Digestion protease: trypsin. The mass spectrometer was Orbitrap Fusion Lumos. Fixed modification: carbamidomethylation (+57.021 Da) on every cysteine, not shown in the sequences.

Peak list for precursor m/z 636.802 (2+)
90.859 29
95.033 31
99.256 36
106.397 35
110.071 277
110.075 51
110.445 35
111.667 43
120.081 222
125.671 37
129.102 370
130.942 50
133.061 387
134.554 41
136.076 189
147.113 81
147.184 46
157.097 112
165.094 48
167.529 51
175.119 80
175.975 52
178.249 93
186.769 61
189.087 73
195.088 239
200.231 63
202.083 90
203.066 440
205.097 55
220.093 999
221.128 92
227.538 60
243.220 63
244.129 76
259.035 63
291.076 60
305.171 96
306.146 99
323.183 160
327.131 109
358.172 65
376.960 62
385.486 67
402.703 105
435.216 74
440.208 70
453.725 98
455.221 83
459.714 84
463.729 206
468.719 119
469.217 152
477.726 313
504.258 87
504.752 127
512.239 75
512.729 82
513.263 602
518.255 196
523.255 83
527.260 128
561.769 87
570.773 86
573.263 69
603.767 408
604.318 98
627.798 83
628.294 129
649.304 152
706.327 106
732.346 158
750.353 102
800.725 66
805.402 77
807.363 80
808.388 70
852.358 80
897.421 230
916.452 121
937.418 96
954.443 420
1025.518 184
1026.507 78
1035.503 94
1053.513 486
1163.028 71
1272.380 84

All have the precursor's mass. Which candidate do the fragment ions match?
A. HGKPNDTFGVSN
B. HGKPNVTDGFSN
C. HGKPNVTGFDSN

A - HGKPNDTFGVSN.

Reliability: very high
Peak assignments:
  220.093 y2
  1053.513 b10
  203.066 y2-NH3
  954.443 b9
  133.061 y1
  129.102 internal-GV-CO
  477.726 b9++
  110.071 imm. H
  195.088 b2
  897.421 b8
  120.081 imm. F
  518.255 b10-H2O++
  1025.518 a10
  323.183 b3
  732.346 b7-H2O
  649.304 b6
  469.217 b9-NH3++
  628.294 prec-NH3++
  527.260 b10++
  468.719 b9-H2O++
  157.097 internal-GV
  327.131 internal-PND
  750.353 b7
  306.146 internal-TFG
  305.171 b3-H2O
  937.418 b9-NH3
  1035.503 b10-H2O
  202.083 y2-H2O
  561.769 b11-H2O++
  570.773 b11++
  627.798 prec-H2O++
  523.255 y5
  244.129 internal-GVS
  440.208 b8-H2O++
  358.172 y4-H2O
  205.097 internal-FG